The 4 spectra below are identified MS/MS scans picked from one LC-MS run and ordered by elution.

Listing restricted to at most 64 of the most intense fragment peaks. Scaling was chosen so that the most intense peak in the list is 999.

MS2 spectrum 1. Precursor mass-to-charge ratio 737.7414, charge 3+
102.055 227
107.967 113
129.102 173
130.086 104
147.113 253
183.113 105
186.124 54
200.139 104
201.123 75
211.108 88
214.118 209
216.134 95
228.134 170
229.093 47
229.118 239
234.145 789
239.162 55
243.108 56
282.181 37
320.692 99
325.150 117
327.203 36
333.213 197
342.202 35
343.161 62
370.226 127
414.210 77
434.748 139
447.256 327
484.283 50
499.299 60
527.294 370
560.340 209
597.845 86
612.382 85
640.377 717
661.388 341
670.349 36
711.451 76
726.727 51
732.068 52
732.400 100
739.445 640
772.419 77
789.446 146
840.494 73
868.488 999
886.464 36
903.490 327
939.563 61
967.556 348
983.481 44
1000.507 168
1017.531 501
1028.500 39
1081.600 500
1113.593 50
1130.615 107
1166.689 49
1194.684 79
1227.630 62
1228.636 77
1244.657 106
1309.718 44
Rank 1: REQIIVEVNLNNQTLNVSK (confidence 99%)
Mods: none
Matched intensity: 95%
Residues the ladder does not order: R1-Q3
Assignments: 147.113 y1, 234.145 y2, 333.213 y3, 447.256 y4, 560.340 y5, 661.388 y6, 789.446 y7, 903.490 y8, 1017.531 y9, 1130.615 y10, 1244.657 y11, 414.210 b3, 527.294 b4, 640.377 b5, 320.692 b5 2+, 739.445 b6, 370.226 b6 2+, 868.488 b7, 434.748 b7 2+, 967.556 b8, 484.283 b8 2+, 1081.600 b9, 1194.684 b10, 597.845 b10 2+, 129.102 y1-H2O, 130.086 y1-NH3, 216.134 y2-H2O, 772.419 y7-NH3, 886.464 y8-NH3, 1000.507 y9-NH3, 1113.593 y10-NH3, 1227.630 y11-NH3, 499.299 a4, 612.382 a5, 711.451 a6, 840.494 a7, 939.563 a8, 1166.689 a10, 732.068 precursor-NH3 3+, 186.124 internal-VN-CO, 200.139 internal-NL-CO, 201.123 internal-VE-CO, 211.108 internal-VE-H2O, 214.118 internal-VN, 228.134 internal-NL, 229.093 internal-NN, 229.118 internal-VE, 243.108 internal-NQ, 325.150 internal-EVN-H2O, 327.203 internal-VNL, 342.202 internal-IVE, 343.161 internal-EVN, 102.055 immonium E, 732.400 precursor-NH3 3+ isotope, 1228.636 y11-NH3 isotope

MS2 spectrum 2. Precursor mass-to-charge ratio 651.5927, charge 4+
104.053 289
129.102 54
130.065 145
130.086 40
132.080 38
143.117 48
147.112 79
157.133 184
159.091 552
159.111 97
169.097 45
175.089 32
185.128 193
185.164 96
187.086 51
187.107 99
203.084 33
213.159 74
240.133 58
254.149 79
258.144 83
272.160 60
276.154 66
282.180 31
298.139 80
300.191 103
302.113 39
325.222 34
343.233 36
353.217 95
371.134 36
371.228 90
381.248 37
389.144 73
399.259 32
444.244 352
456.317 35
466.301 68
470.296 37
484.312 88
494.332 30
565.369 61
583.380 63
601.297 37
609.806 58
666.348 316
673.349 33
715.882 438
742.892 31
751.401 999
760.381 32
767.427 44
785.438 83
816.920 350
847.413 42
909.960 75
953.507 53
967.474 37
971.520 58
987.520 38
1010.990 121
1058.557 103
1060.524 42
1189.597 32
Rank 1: LASVLVSDWMAVIRSQSSTQPAEK (confidence 99%)
Mods: none
Matched intensity: 91%
Residues the ladder does not order: L1-A2, R14-Q16, T19-Q20, P21-A22
Assignments: 147.112 y1, 276.154 y2, 444.244 y4, 673.349 y6, 760.381 y7, 847.413 y8, 609.806 y11 2+, 666.348 y12 2+, 715.882 y13 2+, 751.401 y14 2+, 816.920 y15 2+, 909.960 y16 2+, 967.474 y17 2+, 1010.990 y18 2+, 1060.524 y19 2+, 185.128 b2, 272.160 b3, 371.228 b4, 484.312 b5, 583.380 b6, 785.438 b8, 971.520 b9, 129.102 y1-H2O, 130.086 y1-NH3, 258.144 y2-H2O, 601.297 y11-NH3 2+, 742.892 y14-NH3 2+, 254.149 b3-H2O, 353.217 b4-H2O, 466.301 b5-H2O, 565.369 b6-H2O, 767.427 b8-H2O, 953.507 b9-H2O, 157.133 a2, 343.233 a4, 456.317 a5, 159.111 internal-SV-CO, 169.097 internal-PA, 175.089 internal-MA-CO, 185.164 internal-VL-CO, 187.107 internal-SV, 203.084 internal-MA, 213.159 internal-VL, 282.180 internal-SVL-H2O, 298.139 internal-PAE, 300.191 internal-SVL, 302.113 internal-DW, 371.134 internal-SDW-H2O, 389.144 internal-SDW, 399.259 internal-SVLV, 104.053 immonium M, 159.091 immonium W

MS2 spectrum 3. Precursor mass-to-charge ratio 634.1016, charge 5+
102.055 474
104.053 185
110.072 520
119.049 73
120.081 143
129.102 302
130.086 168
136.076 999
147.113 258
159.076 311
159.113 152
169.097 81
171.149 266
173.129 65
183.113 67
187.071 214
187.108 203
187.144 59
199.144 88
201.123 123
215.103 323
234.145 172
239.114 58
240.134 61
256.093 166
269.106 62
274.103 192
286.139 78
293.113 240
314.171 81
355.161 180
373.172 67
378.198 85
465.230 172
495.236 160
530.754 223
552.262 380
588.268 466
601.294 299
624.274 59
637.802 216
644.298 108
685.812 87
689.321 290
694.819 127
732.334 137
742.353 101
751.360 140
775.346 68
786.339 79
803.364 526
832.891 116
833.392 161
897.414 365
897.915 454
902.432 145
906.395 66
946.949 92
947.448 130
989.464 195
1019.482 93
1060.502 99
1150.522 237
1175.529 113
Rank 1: VTREDMSSLMHTIYEVVDASVNHSSGSSK (confidence 99%)
Mods: none
Matched intensity: 95%
Residues the ladder does not order: V1-T2, R3-D5, G26-S27
Assignments: 147.113 y1, 234.145 y2, 378.198 y4, 465.230 y5, 552.262 y6, 689.321 y7, 803.364 y8, 902.432 y9, 989.464 y10, 495.236 y10 2+, 1060.502 y11, 530.754 y11 2+, 1175.529 y12, 588.268 y12 2+, 637.802 y13 2+, 833.392 y16 2+, 201.123 b2, 601.294 b5, 732.334 b6, 906.395 b8, 1019.482 b9, 1150.522 b10, 644.298 b11 2+, 694.819 b12 2+, 751.360 b13 2+, 832.891 b14 2+, 897.414 b15 2+, 946.949 b16 2+, 129.102 y1-H2O, 130.086 y1-NH3, 786.339 y8-NH3, 183.113 b2-H2O, 685.812 b12-H2O 2+, 742.353 b13-H2O 2+, 173.129 a2, 159.076 internal-AS, 159.113 internal-SV-CO, 169.097 internal-SV-H2O, 171.149 internal-VV-CO, 187.071 internal-DA, 187.108 internal-SV, 199.144 internal-VV, 215.103 internal-VD, 239.114 internal-HT, 256.093 internal-DAS-H2O, 269.106 internal-MH, 274.103 internal-DAS, 286.139 internal-VDA, 293.113 internal-YE, 314.171 internal-VVD, 373.172 internal-VDAS, 102.055 immonium E, 104.053 immonium M, 110.072 immonium H, 136.076 immonium Y, 897.915 b15 2+ isotope, 947.448 b16 2+ isotope

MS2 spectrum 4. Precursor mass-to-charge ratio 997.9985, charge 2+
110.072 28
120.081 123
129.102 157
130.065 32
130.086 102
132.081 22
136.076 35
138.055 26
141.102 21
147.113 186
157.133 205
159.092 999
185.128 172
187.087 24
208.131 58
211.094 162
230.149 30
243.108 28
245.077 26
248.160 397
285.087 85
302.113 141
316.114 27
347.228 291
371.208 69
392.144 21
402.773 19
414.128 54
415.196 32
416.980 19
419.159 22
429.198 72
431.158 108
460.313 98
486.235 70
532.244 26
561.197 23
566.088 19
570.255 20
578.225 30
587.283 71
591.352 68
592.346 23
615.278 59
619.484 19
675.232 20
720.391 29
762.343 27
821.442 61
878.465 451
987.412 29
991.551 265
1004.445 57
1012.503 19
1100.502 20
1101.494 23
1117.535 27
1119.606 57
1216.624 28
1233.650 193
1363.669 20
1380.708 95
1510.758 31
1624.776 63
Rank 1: ALWDEFNQLGTEMIVTK (confidence 99%)
Mods: none
Matched intensity: 84%
Residues the ladder does not order: A1-L2
Assignments: 147.113 y1, 248.160 y2, 347.228 y3, 460.313 y4, 591.352 y5, 720.391 y6, 821.442 y7, 878.465 y8, 991.551 y9, 1119.606 y10, 1233.650 y11, 1380.708 y12, 1624.776 y14, 185.128 b2, 371.208 b3, 486.235 b4, 615.278 b5, 762.343 b6, 1004.445 b8, 1117.535 b9, 129.102 y1-H2O, 130.086 y1-NH3, 230.149 y2-H2O, 1216.624 y11-NH3, 987.412 b8-NH3, 1100.502 b9-NH3, 157.133 a2, 587.283 a5, 243.108 internal-NQ, 245.077 internal-DE, 302.113 internal-WD, 392.144 internal-DEF, 415.196 internal-LWD, 419.159 internal-GTEM, 431.158 internal-WDE, 578.225 internal-WDEF, 120.081 immonium F, 159.092 immonium W

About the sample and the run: The material is from Homo sapiens. The study develops a proteomic method to map SUMO2 modification sites on a proteome-wide scale. Human cells expressing 6His-tagged SUMO2 with a T90K mutation were used; SUMO2-conjugated proteins were purified and digested, and diGly-lysine remnant peptides were immunoprecipitated and analysed by LC-MS/MS, with heat shock among the conditions. Ni-NTA purification of 6His-SUMO2(T90K) conjugates from HEK293 cell lysates, Lys-C (optionally Glu-C) digestion, anti-diGly-lysine peptide immunoprecipitation, LC-MS/MS on Q Exactive. Sample conditions: material: cells; method: Q Exactive LC-MS/MS. MS2 fragmentation method: HCD.